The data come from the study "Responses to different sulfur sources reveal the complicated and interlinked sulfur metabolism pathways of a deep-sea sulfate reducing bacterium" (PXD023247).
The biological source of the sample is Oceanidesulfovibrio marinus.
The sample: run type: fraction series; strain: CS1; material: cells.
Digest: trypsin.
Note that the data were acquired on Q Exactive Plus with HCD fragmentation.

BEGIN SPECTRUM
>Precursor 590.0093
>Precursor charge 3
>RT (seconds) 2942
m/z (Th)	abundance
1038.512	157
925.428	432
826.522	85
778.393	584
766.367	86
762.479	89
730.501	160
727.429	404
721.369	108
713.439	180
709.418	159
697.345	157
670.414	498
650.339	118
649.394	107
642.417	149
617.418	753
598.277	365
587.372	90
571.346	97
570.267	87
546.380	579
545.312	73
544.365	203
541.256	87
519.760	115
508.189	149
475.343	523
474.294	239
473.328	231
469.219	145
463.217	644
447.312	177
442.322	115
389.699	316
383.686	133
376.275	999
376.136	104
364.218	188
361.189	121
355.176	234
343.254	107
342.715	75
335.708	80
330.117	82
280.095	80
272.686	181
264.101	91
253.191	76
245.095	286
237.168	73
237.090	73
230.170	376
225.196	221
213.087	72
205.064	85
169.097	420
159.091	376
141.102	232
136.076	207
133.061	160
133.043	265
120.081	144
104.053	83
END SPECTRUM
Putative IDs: {"(tmt)-AYDAAGM(ox)LLAAVK(tmt)": "secure, 99%"}
PTMs: a TMT 6/10/11-plex tag on the N-terminus, oxidation on M7 and a TMT 6/10/11-plex tag on K13
Bond coverage: 9 of 12
Observed mass: 1767.006 Da
Order not shown by the fragments: A1-A4
Matched peaks: y1 = 376.275, y2 = 475.343, y3 = 546.380, y4 = 617.418, y5 = 730.501, b4 = 650.339, b5 = 721.369, b6 = 778.393, b7 = 925.428, b8 = 1038.512, imm M = 104.053, imm Y = 136.076, intact tag = 230.170